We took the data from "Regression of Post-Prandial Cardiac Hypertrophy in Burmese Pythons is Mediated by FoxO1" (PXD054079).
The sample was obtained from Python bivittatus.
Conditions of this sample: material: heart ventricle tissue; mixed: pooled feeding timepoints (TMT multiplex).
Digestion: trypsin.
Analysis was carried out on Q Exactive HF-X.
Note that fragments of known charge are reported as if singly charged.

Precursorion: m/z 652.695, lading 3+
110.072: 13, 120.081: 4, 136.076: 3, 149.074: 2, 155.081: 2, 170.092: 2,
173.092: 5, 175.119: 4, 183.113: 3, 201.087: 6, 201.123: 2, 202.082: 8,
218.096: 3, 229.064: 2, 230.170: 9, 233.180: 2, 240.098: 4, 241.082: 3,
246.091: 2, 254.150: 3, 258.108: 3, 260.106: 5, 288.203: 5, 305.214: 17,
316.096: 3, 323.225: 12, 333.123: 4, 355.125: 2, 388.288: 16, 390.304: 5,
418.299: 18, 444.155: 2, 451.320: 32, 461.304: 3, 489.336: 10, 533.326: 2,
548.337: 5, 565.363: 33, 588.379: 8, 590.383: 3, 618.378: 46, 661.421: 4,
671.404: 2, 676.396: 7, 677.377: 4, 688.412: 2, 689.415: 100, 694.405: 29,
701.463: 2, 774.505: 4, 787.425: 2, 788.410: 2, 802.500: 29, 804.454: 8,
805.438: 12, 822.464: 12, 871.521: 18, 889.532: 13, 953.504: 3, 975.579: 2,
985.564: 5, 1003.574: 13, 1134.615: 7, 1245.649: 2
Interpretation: (tmtpro)-IAEAISNMQENK(tmtpro) (99%)
Mods: a TMTpro tag on the N-terminus and a TMTpro tag on K12 | Formula: C71[13C]14H144N18[15N]4O27S | Backbone bonds with an ion: 11 of 11 | Protein: Glypican-1 (GPC1, A0A9F2R7D4) | Location: 215-226 | Order not fixed by the main ion series: none
Marked peaks: int AE-CO (173.092), int IS-H2O (183.113), int AE (201.087), int IS (201.123), int SN (202.082), int NM-CO (218.096), int QE-H2O (240.098), int NM (246.091), int QE (258.108), int MQ (260.106), intact tag (305.214), int SNM (333.123), a1 (390.304), b1 (418.299), y1 (451.320), b2 (489.336), y2-NH3 (548.337), y2 (565.363), a3 (590.383), b3 (618.378), a4 (661.421), b4-H2O (671.404), y3-H2O (676.396), y3-NH3 (677.377), b4 (689.415), y3 (694.405), a5 (774.505), b5 (802.500), y4-H2O (804.454), y4-NH3 (805.438), y4 (822.464), b6-H2O (871.521), b6 (889.532), y5 (953.504), a7 (975.579), b7-H2O (985.564), b7 (1003.574), b8 (1134.615), b9-NH3 (1245.649)